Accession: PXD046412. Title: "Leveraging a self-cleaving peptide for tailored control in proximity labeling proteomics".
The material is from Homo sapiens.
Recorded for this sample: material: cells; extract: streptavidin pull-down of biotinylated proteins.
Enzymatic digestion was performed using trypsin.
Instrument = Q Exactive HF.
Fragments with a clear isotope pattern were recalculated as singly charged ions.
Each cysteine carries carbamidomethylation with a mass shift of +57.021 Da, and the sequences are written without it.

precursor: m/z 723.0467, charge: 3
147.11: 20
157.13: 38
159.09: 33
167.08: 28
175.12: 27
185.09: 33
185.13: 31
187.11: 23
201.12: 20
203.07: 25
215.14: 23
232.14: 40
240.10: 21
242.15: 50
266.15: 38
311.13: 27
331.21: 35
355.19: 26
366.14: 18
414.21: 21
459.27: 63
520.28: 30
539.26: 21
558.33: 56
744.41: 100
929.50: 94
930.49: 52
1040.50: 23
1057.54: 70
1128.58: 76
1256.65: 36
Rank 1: SDPSVALLQQAQGQWVQVGR (firm, 99%)
Chemical formula: C94H151N29O30; Share of listed intensity explained: 77%; Bond coverage: 11 of 19; Protein: Copine-7 (CPNE7, Q9UBL6); Protein positions: 42-61; Protein's organism: Homo sapiens
Peaks accounted for: 157.13 = internal AL-CO, 159.09 = imm W, 167.08 = internal PS-H2O, 175.12 = y1+, 185.09 = internal PS, 185.13 = internal AL, 187.11 = internal SV, 203.07 = b2+, 232.14 = y2+, 242.15 = internal LQ, 331.21 = y3+, 355.19 = internal PSVA, 414.21 = internal QWV, 459.27 = y4+, 539.26 = b6-H2O+, 558.33 = y5+, 744.41 = y6+, 929.50 = y8+, 1057.54 = y9+, 1128.58 = y10+, 1256.65 = y11+